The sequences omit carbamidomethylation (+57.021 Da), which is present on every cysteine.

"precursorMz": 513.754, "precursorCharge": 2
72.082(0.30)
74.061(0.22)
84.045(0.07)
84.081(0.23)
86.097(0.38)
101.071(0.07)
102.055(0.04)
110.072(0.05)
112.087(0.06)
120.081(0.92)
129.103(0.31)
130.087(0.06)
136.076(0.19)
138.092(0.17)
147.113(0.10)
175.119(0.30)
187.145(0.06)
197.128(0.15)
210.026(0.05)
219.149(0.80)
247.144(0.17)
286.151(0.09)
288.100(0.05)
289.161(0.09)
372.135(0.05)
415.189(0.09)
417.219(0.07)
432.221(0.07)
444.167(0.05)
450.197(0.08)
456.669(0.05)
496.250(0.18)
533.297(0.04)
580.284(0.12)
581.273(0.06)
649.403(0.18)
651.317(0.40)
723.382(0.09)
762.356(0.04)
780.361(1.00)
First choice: FVEAYQNR [0.99]
Modifications: none; Calculated monoisotopic mass: 1025.4930 Da; Matched intensity: 62%; Backbone bonds with an ion: 6 of 7; Measured neutral mass: 1025.493 Da; Order taken from the database: F1-V2
Fragment annotation: 72.08 imm V, 84.05 imm E-H2O, 101.07 imm Q, 102.06 imm E, 112.09 imm R-NH3, 120.08 imm F, 136.08 imm Y, 175.12 y1, 219.15 a2, 247.14 b2, 289.16 y2, 417.22 y3, 580.28 y4, 651.32 y5, 762.36 y6-H2O, 780.36 y6

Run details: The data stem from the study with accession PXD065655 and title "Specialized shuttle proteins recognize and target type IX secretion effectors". The sample was sourced from Flavobacterium johnsoniae. The proteins had been digested by trypsin. Tandem mass spectra were obtained on Q Exactive Plus. Fragment m/z values are singly charged equivalents where a charge could be assigned, and as recorded otherwise.